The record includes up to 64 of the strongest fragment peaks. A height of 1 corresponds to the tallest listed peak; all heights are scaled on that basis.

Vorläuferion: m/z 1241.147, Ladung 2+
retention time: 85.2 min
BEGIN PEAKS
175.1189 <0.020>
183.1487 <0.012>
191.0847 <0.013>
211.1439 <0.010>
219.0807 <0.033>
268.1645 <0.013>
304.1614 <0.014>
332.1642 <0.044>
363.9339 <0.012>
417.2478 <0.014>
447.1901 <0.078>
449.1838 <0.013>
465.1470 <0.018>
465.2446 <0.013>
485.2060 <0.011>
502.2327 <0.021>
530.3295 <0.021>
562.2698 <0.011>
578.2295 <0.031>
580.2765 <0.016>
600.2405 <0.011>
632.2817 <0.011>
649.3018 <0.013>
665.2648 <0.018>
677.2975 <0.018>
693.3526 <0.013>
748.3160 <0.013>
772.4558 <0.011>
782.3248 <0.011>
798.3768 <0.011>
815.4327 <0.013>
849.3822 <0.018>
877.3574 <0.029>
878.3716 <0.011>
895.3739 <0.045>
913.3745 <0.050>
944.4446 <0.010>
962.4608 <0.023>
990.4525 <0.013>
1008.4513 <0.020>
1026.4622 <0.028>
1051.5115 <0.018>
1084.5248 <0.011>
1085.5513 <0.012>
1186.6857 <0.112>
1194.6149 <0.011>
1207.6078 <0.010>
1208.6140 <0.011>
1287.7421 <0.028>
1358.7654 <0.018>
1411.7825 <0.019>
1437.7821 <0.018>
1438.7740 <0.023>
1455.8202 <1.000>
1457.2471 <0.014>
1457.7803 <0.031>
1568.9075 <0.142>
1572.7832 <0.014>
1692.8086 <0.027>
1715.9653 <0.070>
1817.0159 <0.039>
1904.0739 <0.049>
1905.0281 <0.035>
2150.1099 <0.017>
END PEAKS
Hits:
1) M(ox)ALDMSTFIPATPFGILELLER | secure
Mods: oxidation on M1 | Share of listed intensity explained: 79% | Backbone bonds with an ion: 16 of 21 | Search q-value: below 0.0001 | Observed mass: 2480.279 Da
Peak labels:
ion	m/z
y1	175.1189
int IP-CO	183.1487
a2	191.0847
int IP	211.1439
b2	219.0807
b3-CH4SO	268.1645
y2	304.1614
b3	332.1642
y3	417.2478
b4	447.1901
y4	530.3295
b5	578.2295
b6	665.2648
y6	772.4558
b8-CH4SO	849.3822
b8-H2O	895.3739
b8	913.3745
b9-CH4SO	962.4608
b9-H2O	1008.4513
b9	1026.4622
y10	1186.6857
y11	1287.7421
y12	1358.7654
y13-NH3	1438.7740
y13	1455.8202
y14	1568.9075
y15	1715.9653
y16	1817.0159
y17	1904.0739
y19	2150.1099

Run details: The material is from Maribacter sp. MAR_2009_72. Conditions of this sample: strain: MAR_2009_72 (DSM 29384); material: cells; medium: HaHa_100V with 0.3 g/L casamino acids; treatment: galactose; dose: 2 g/L; time: harvest at OD600 0.25. Protease used: trypsin. The peptide ions were fragmented by HCD; the mass spectrometer was Q Exactive HF.